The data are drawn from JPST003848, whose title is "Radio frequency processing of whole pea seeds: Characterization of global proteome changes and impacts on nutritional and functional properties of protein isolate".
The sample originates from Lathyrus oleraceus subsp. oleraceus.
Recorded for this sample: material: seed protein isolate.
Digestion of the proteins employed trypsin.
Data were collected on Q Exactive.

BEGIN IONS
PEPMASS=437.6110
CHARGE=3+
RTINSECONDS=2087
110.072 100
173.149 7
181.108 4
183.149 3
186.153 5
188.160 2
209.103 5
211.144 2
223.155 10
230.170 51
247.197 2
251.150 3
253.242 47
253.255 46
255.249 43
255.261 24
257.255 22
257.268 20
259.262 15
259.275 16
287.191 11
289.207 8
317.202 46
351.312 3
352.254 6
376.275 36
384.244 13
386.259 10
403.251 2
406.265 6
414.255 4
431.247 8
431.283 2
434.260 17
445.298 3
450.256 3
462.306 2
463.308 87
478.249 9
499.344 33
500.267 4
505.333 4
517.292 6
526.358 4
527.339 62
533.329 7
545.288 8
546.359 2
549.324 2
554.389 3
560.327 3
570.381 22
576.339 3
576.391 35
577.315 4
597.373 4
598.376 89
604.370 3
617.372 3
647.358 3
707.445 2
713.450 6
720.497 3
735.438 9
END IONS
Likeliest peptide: [TMT6plex]-SPIAHISK[TMT6plex] (99%)
Modifications: a TMT 6/10/11-plex tag on the N-terminus and a TMT 6/10/11-plex tag on K8 | Formula: C54[13C]8H105N13[15N]2O15 | Monoisotopic mass: 1309.8124 Da | Backbone bonds with an ion: 7 of 7 | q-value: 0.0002 | Residues whose order the peaks leave open: none
Ions assigned: 110.072 -> Imm-H; 181.108 -> int AH-CO; 183.149 -> int PI-CO; 209.103 -> int AH; 211.144 -> int PI; 223.155 -> y2-H2O++; 230.170 -> intact tag; 251.150 -> int HI; 289.207 -> a1+; 317.202 -> b1+; 376.275 -> y1+; 386.259 -> a2+; 414.255 -> b2+; 445.298 -> y2-H2O+; 463.308 -> y2+; 499.344 -> a3+; 527.339 -> b3+; 570.381 -> a4+; 576.391 -> y3+; 598.376 -> b4+; 707.445 -> a5+; 713.450 -> y4+; 735.438 -> b5+